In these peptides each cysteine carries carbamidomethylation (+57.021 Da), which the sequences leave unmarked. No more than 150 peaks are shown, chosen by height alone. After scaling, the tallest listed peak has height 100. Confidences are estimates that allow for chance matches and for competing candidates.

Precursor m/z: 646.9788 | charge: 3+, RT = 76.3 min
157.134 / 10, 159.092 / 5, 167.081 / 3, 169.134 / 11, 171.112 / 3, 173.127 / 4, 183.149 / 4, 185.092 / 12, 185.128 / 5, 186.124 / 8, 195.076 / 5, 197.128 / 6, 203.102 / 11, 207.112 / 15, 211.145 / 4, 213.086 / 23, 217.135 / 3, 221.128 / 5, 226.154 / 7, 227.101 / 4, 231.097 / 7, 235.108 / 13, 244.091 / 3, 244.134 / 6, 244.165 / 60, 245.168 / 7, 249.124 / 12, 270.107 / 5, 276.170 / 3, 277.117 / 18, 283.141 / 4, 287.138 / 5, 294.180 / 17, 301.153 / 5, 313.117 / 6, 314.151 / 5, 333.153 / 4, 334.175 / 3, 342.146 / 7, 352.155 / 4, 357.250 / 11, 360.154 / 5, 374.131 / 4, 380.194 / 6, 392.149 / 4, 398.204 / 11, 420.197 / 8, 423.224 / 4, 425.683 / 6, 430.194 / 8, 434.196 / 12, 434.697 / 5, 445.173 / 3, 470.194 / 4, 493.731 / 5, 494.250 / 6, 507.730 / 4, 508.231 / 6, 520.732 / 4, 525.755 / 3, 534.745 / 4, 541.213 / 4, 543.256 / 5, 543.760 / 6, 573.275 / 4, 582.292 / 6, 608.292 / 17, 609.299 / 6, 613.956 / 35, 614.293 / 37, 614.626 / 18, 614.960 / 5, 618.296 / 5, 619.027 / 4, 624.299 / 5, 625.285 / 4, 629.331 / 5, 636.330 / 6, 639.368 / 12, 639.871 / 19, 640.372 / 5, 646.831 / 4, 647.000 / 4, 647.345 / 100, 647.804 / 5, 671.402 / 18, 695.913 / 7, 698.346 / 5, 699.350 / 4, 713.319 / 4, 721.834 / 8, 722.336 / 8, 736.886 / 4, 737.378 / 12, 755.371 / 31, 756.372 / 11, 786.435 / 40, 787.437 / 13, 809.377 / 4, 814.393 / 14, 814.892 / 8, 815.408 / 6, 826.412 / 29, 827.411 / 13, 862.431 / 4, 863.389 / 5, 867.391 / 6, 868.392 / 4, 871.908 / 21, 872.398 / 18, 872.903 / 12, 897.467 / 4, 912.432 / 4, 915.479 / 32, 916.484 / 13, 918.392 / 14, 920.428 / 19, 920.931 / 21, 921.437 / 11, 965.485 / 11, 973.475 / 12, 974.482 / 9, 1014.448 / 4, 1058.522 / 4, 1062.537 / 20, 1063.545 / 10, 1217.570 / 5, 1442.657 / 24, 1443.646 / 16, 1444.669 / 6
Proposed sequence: VPDGKPENEFAFNAEFK [0.99]
Modified residues: none | Formula: C89H127N21O28 | Share of listed intensity explained: 32% | Neutral mass: 1937.915 Da | Order not fixed by the main ion series: G4-K5, P6-E9, F12-A14, F16-K17
Marked peaks:
- a2, 169.134
- b2, 197.128
- int PDG, 270.107
- y2-H2O, 276.170
- y2, 294.180
- int DGK, 301.153
- int AFN, 333.153
- int PDGK, 398.204
- y3, 423.224
- y9-NH3²⁺, 543.256
- y9-NH3²⁺ 13C, 543.760
- y16³⁺, 613.956
- y16³⁺ 13C, 614.293
- y16³⁺ 13C2, 614.626
- y16³⁺ 13C3, 614.960
- int PDGKPE, 624.299
- y12-NH3²⁺, 713.319
- y12²⁺, 721.834
- y12²⁺ 13C, 722.336
- y6, 755.371
- y6 13C, 756.372
- y7-NH3, 809.377
- y14²⁺, 814.393
- y14²⁺ 13C, 814.892
- y7, 826.412
- y7 13C, 827.411
- y15-NH3²⁺, 863.389
- y15²⁺, 871.908
- y16²⁺, 920.428
- y16²⁺ 13C, 920.931
- y16²⁺ 13C2, 921.437
- y8, 973.475
- y8 13C, 974.482
- y12, 1442.657

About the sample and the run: Organism(s): Cricetulus griseus. The sample: strain: CHO-K1 (monoclonal antibody producing); material: cells; medium: SFM-II; treatment: temperature shift to 31 °C. Digested with trypsin. Note that the data were acquired on Orbitrap Eclipse with HCD fragmentation.